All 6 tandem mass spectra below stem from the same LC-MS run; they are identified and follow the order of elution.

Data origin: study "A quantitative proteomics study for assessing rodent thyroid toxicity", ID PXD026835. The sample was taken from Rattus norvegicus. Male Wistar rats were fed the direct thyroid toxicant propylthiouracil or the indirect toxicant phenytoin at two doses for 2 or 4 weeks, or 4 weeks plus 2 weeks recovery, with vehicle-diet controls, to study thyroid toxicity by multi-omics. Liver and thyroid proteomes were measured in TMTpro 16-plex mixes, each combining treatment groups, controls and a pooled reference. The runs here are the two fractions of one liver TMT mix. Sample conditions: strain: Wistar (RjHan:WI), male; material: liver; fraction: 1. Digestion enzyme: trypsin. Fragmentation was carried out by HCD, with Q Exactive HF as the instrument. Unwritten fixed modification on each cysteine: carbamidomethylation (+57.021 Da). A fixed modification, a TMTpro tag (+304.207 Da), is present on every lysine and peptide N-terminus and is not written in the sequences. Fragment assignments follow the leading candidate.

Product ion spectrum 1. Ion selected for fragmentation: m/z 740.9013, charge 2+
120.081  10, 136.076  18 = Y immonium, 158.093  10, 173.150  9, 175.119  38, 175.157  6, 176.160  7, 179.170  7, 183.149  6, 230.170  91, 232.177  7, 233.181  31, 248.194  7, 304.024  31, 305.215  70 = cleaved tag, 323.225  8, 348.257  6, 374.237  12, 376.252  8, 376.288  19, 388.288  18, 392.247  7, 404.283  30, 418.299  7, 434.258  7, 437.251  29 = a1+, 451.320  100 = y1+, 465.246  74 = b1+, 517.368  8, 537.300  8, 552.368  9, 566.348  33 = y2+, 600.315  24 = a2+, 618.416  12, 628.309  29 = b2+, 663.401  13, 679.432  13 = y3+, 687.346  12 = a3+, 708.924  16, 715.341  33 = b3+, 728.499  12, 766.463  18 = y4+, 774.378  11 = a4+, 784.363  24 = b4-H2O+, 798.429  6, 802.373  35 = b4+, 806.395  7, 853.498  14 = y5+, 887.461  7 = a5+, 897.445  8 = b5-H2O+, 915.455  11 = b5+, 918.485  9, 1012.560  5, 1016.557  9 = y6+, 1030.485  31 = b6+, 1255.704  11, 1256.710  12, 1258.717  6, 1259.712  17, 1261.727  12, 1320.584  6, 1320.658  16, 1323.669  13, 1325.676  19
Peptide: CYSSIDK (99%)

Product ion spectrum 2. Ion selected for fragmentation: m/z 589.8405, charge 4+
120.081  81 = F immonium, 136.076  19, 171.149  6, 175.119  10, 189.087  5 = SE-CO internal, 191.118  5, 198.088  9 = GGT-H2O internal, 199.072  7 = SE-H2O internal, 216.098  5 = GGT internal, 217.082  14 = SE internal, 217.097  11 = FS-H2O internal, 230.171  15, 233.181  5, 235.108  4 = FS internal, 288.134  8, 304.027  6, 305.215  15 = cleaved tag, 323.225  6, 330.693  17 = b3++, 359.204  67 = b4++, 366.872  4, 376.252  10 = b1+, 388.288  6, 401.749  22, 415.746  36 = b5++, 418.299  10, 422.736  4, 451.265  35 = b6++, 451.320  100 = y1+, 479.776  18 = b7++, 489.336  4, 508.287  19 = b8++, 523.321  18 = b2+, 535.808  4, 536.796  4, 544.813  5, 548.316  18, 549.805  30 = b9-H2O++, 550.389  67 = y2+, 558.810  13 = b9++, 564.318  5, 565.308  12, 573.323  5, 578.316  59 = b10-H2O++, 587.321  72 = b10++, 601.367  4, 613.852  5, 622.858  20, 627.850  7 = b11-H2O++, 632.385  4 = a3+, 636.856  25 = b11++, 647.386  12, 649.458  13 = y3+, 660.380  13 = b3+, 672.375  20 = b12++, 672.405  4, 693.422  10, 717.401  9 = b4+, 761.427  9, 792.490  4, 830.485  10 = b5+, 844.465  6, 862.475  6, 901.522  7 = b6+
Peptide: AFHGLAGGTGVAFSEVVK via the M+1 peak (99%)

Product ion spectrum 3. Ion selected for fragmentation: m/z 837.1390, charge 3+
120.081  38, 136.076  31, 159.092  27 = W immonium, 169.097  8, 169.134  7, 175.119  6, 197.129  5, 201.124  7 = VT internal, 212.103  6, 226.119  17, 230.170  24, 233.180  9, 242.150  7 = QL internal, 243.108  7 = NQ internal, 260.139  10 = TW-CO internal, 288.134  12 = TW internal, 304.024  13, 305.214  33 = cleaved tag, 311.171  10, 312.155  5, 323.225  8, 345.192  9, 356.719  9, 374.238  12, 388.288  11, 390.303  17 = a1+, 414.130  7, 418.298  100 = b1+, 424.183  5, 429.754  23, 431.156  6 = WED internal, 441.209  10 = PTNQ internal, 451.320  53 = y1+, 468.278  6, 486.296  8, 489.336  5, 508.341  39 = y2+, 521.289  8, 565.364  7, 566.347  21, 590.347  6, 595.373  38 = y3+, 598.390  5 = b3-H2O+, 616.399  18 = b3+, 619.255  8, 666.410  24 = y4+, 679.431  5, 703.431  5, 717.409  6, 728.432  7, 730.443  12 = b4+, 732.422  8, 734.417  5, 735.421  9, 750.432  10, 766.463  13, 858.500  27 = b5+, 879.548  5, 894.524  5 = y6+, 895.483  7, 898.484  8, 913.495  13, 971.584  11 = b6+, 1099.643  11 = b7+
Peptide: LPTNQLQVTWEDLASGK via the M+1 peak (99%)

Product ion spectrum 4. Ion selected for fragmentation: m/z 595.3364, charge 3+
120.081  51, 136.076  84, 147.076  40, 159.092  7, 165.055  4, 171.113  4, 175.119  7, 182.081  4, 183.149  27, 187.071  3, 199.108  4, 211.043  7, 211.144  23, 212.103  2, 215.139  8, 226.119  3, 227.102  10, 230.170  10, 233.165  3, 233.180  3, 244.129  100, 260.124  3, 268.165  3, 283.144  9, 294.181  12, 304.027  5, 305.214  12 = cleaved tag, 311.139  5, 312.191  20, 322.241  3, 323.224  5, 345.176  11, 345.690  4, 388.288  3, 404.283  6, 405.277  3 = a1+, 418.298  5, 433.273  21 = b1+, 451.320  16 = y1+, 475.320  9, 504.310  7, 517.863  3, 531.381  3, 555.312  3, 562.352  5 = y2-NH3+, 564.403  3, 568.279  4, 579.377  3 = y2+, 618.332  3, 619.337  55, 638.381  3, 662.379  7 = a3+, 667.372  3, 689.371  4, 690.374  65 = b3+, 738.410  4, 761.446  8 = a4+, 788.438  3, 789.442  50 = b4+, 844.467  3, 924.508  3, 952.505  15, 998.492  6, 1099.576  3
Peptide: QQEVEERQK via the M+2 peak (85%); alternatively QQEVEERQ[+0.9840]K via the M+1 peak (5%)
The extra dalton could be deamidation or an isotope peak.

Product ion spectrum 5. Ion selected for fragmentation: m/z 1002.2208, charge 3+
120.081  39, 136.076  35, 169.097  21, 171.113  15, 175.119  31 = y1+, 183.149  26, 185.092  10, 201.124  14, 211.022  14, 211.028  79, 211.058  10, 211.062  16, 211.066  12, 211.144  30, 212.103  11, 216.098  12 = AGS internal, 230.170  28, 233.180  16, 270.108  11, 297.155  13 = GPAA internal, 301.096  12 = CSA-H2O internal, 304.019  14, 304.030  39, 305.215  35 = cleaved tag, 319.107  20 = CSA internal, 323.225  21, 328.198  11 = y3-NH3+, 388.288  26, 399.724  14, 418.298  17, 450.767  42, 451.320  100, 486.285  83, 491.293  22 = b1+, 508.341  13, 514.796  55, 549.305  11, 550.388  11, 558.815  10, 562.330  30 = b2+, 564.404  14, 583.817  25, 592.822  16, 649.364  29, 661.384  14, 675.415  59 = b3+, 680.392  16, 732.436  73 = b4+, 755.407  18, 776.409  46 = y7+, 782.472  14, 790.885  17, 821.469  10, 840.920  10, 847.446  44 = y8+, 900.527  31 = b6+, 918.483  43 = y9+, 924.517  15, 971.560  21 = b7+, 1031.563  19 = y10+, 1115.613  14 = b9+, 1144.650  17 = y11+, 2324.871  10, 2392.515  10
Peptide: WALGPAAGSSLLLCSALLAAGCTLGLR via the M+1 peak (99%)

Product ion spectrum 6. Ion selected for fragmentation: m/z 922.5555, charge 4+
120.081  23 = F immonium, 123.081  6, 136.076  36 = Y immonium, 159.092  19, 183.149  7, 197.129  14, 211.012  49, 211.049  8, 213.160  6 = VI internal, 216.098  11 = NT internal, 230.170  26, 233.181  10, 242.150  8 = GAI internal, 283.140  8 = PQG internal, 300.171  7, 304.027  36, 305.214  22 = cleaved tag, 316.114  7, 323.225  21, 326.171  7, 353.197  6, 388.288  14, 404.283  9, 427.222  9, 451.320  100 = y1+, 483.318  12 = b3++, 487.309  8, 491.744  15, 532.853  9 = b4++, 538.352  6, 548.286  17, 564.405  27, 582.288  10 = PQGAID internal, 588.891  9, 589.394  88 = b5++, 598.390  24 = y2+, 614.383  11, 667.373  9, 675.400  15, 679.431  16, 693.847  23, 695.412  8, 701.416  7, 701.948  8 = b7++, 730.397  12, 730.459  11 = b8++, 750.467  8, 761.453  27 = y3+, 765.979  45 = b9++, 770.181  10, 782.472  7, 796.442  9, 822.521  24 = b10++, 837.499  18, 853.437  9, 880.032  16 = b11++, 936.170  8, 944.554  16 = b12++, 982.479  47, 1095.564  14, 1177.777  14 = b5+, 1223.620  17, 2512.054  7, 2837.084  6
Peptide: IKDVIPQGAIDELTALVLVNTIYFK via the M+1 peak (95%)